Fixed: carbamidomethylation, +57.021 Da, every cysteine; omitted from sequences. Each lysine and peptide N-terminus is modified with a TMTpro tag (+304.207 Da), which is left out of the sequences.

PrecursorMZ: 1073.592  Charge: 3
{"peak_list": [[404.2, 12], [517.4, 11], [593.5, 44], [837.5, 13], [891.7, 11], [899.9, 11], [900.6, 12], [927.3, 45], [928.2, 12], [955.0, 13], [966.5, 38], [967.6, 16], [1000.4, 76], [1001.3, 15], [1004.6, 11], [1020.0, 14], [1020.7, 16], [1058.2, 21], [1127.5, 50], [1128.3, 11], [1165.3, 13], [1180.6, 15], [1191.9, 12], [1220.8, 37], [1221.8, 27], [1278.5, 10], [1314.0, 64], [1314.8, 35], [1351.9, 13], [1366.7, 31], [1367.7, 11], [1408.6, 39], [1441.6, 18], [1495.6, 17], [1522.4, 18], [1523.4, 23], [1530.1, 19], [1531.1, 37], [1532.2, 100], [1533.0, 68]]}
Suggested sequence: VLFNITLDSIKGEVDEEDAALYR
Chance of being right: 0.99
Modified residues: only the fixed ones
Molecular formula: C132[13C]14H234N30[15N]4O46
Bonds covered: 12 of 22
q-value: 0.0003
Source protein: Chaperone Ric-8A (RIC8A, Q9NPQ8)
Location: 227-249
Taxon: Homo sapiens
Neutral mass: 3217.754 Da
Residues the ladder does not order: N4-I5, T6-D8, S9-I10, G12-E13, V14-D15, E17-D18, A19-L21, Y22-R23
Marked peaks: 593.5 [y5], 837.5 [y7], 966.5 [y8], 1180.6 [y10], 1366.7 [y12], 899.9 [y13++], 1000.4 [y15++], 1278.5 [y20++], 1351.9 [y21++], 1408.6 [y22++], 404.2 [b1], 517.4 [b2], 891.7 [b5], 1220.8 [b8], 927.3 [b11++], 1020.0 [b13++], 1127.5 [b15++], 1191.9 [b16++], 1314.0 [b18++], 1441.6 [b21++], 967.6 [y8 isotope], 1221.8 [b8 isotope], 1367.7 [y12 isotope]

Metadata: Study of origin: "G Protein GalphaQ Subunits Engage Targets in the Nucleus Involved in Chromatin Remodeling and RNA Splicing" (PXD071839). The sample derives from Homo sapiens. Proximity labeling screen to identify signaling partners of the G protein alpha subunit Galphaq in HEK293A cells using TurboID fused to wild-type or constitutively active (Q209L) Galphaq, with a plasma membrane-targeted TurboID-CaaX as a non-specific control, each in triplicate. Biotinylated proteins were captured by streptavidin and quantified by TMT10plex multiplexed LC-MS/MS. Recorded for this sample: strain: HEK293A; material: cells; extract: streptavidin pulldown of biotinylated proteins; multiplexed conditions: Galphaq(Q209L)-TurboID, Galphaq(wild type)-TurboID, TurboID-CaaX control. Digestion: trypsin. Acquisition: CID on Orbitrap Fusion. MS2 resolution: low (0.5 m/z tolerance).